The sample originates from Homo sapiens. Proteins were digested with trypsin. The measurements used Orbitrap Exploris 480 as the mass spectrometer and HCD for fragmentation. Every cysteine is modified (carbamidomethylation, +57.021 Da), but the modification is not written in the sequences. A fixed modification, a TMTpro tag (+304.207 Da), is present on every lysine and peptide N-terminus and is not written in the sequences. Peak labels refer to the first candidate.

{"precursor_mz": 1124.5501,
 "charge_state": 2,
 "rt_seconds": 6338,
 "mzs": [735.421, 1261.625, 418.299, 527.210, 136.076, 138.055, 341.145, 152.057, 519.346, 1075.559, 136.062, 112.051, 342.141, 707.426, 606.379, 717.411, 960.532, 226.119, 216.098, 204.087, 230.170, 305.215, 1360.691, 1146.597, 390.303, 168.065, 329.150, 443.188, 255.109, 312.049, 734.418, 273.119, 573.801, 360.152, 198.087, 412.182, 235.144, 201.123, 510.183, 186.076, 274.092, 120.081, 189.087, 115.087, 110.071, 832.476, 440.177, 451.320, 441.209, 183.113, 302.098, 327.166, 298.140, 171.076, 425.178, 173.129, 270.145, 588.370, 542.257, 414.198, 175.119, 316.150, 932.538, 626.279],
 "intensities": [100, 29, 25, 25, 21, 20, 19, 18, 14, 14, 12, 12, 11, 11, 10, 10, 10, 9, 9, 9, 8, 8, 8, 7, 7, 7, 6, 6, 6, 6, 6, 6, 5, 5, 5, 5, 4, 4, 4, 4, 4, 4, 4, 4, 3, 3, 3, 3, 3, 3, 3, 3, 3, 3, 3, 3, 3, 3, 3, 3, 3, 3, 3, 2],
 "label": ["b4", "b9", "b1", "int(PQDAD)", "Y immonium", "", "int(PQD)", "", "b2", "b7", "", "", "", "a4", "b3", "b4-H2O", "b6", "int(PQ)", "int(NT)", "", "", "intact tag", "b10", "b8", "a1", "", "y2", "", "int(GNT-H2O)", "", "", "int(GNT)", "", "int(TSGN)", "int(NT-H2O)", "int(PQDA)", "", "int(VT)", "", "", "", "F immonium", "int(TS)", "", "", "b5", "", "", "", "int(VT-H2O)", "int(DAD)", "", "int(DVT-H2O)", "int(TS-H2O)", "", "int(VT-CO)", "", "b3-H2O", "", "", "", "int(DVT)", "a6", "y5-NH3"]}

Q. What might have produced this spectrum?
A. ITSEPQDADVTSGNTVYF 99%

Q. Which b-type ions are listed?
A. b1, b2, b3, b4, b5, b6, b7, b8, b9 and b10.

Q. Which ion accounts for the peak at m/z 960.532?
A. It is b6 at m/z 960.532: the first 6 residues (ITSEPQ), charge 1+.

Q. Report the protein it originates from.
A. Peroxidasin homolog (PXDN, Q92626), residues 248 to 265.